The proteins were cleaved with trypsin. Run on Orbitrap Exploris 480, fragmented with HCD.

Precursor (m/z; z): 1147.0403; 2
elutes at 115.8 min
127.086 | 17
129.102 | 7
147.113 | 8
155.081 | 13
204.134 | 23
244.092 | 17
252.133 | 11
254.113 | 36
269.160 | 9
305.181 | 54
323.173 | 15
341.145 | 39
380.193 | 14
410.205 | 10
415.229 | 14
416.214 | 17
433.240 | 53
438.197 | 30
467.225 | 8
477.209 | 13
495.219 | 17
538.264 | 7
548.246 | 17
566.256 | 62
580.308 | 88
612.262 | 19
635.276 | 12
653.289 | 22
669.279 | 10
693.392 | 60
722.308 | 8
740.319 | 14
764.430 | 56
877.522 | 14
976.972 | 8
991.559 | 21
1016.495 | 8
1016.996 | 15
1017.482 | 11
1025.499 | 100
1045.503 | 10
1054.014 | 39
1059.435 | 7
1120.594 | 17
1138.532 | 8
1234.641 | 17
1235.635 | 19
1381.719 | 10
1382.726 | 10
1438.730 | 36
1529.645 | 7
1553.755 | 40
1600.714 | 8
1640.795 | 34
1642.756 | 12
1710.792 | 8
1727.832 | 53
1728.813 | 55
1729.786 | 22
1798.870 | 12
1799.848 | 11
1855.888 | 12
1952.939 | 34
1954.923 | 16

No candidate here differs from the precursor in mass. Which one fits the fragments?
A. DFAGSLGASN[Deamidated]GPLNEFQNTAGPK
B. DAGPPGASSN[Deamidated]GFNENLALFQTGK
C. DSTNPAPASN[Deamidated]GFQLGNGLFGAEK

Which one? B, DAGPPGASSN[Deamidated]GFNENLALFQTGK. b and y ions that find a matching peak: 1 for A, 31 for B and 1 for C.

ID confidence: 99%
Matched peaks: GP-CO internal = 127.086; y1-H2O = 129.102; y1 = 147.113; GP internal = 155.081; y2 = 204.134; b3 = 244.092; GPP internal = 252.133; y3 = 305.181; AGPP internal = 323.173; b4 = 341.145; a5 = 410.205; y4-H2O = 415.229; y4-NH3 = 416.214; y4 = 433.240; b5 = 438.197; a6 = 467.225; b6-H2O = 477.209; b6 = 495.219; a7 = 538.264; b7-H2O = 548.246; b7 = 566.256; y5 = 580.308; b8-H2O = 635.276; b8 = 653.289; y6 = 693.392; b9-H2O = 722.308; b9 = 740.319; y7 = 764.430; y8 = 877.522; y19^2 = 976.972; y9 = 991.559; y20-H2O^2 = 1016.495; y20-H2O^2 iso1 = 1016.996; y20^2 = 1025.499; y21-NH3^2 = 1045.503; y21^2 = 1054.014; b12 = 1059.435; y10 = 1120.594; p-NH3^2 = 1138.532; y11 = 1234.641; y11 iso1 = 1235.635; y12 = 1381.719; y12 iso1 = 1382.726; y13 = 1438.730; b16 = 1529.645; y14 = 1553.755; y15 = 1640.795; y16-NH3 = 1710.792; y16 = 1727.832; y17 = 1798.870; y18 = 1855.888; y19 = 1952.939